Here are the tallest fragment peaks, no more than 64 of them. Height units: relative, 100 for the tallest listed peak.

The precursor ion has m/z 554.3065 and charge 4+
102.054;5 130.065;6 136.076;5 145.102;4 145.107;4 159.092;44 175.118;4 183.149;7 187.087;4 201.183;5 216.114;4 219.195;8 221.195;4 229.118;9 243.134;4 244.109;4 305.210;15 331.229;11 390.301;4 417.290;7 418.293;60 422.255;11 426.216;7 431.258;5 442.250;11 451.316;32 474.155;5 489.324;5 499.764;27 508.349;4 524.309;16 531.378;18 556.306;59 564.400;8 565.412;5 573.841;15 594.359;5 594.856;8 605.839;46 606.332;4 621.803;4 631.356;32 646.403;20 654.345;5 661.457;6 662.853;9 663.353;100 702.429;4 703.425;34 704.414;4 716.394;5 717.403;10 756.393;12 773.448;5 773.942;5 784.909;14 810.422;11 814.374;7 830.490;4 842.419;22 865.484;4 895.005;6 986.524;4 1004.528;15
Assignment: [iTRAQ8plex]-LLDGWDVLDK[iTRAQ8plex]M[Oxidation]ER 0.99
PTMs: an iTRAQ 8-plex tag on the N-terminus, an iTRAQ 8-plex tag on K10 and oxidation on M11
Error: -0.3 ppm
Matched intensity: 71%
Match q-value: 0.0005
From protein: Peptidyl-prolyl cis-trans isomerase (PHATRDRAFT_23203, B7GAH5)
Residues: 124-136
Peak assignments:
mz,ion
102.05,imm. E
159.09,imm. W
175.12,y1+
216.11,internal GW-CO
229.12,internal LD
244.11,internal GW
305.21,whole tag
390.30,a1+
418.29,b1+
442.25,y4++
499.76,y5++
524.31,y6-CH4SO++
531.38,b2+
556.31,y6++
573.84,y7-CH4SO++
605.84,y7++
631.36,y8-CH4SO++
646.40,b3+
654.35,y8-H2O++
663.35,y8++
703.43,b4+
756.39,y9++
784.91,y10++
842.42,y11++
865.48,y4-H2O+
986.52,b6-H2O+
1004.53,b6+

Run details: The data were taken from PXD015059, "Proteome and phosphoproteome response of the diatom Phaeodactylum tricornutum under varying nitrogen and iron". Source organism: Phaeodactylum tricornutum. Sample conditions: material: cells. Protease used: trypsin. Recorded on LTQ Orbitrap Velos.